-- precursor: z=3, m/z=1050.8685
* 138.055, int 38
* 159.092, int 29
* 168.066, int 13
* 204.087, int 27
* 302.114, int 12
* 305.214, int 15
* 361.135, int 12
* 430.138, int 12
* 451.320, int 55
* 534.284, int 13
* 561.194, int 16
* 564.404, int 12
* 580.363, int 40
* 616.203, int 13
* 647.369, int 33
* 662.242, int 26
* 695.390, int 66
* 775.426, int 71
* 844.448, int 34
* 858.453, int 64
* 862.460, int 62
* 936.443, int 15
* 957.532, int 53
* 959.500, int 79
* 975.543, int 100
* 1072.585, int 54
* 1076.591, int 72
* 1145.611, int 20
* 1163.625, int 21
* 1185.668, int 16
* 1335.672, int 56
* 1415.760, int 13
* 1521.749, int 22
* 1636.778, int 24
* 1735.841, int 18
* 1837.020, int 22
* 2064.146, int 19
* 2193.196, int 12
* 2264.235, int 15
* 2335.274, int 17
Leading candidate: [TMTpro]-DNIQSITSGDWDVTEILTYDEK[TMTpro] (almost certain, 99%)
Modified residues: a TMTpro tag on the N-terminus and a TMTpro tag on K22
Calculated monoisotopic mass: 3149.5902 Da
Precursor error: -2.1 ppm
Matched intensity: 80%
Cleavages seen: 18 of 21
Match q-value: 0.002
Taxon: Rattus norvegicus
Precursor neutral mass: 3149.584 Da
Specificity: one end was not made by the enzyme
Matched peaks: 159.092 imm(W) | 302.114 int DW | 305.214 intact tag | 361.135 int TSGD | 451.320 y1 | 534.284 b2 | 580.363 y2 | 647.369 b3 | 695.390 y3 | 775.426 b4 | 844.448 b5-18 | 858.453 y4 | 862.460 b5 | 957.532 b6-18 | 959.500 y5 | 975.543 b6 | 1072.585 y6 | 1076.591 b7 | 1145.611 b8-18 | 1163.625 b8 | 1185.668 y7 | 1335.672 b10 | 1415.760 y9 | 1521.749 b11 | 1636.778 b12 | 1735.841 b13

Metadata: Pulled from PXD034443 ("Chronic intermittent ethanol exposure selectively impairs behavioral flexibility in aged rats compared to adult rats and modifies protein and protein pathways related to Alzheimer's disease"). The material is from Rattus norvegicus. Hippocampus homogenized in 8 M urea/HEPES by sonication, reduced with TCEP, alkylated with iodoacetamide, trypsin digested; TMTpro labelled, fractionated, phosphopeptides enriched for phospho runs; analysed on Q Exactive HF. Conditions of this sample: material: hippocampus; time: aged (70 weeks old at start); tmt mix: ethanol gavage and water gavage rats; fraction: 20. The protease here was trypsin. The peptides were measured on Q Exactive HF.